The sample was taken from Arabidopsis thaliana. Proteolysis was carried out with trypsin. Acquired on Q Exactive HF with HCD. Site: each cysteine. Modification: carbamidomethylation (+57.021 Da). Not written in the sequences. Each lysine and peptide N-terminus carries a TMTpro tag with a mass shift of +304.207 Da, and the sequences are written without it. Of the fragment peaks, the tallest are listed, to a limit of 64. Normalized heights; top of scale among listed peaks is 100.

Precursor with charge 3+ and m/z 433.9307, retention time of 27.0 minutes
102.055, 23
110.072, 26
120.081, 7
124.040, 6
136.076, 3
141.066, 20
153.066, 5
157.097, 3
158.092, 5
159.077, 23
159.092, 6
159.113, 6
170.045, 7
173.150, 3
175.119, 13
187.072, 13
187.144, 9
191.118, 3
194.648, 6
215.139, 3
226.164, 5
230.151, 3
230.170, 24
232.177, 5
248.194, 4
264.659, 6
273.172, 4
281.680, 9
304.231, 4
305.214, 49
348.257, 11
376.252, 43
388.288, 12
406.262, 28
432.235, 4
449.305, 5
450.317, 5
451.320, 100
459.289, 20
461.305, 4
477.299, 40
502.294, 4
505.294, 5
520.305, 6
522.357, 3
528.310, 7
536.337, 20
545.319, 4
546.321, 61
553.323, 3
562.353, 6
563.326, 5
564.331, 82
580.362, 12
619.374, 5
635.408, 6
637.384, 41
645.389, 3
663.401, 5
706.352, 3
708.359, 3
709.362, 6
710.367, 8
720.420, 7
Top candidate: ATSVGEK
ID confidence: very strong
Molecular formula: C44[13C]14H100N10[15N]4O18
Theoretical neutral mass: 1298.7691 Da
Error: +0.9 ppm
Explained intensity: 68%
Backbone bonds with an ion: 6 of 6
Residues whose order the peaks leave open: none
Fragment matches:
102.06: imm E
157.10: internal VG
159.08: internal GE-CO
187.07: internal GE
226.16: y1(2+)
281.68: y2-H2O(2+)
305.21: tag ion
348.26: a1
376.25: b1
449.31: a2
451.32: y1
459.29: b2-H2O
477.30: b2
536.34: a3
546.32: b3-H2O
562.35: y2-H2O
564.33: b3
580.36: y2
619.37: y3-H2O
635.41: a4
637.38: y3
645.39: b4-H2O
663.40: b4
720.42: b5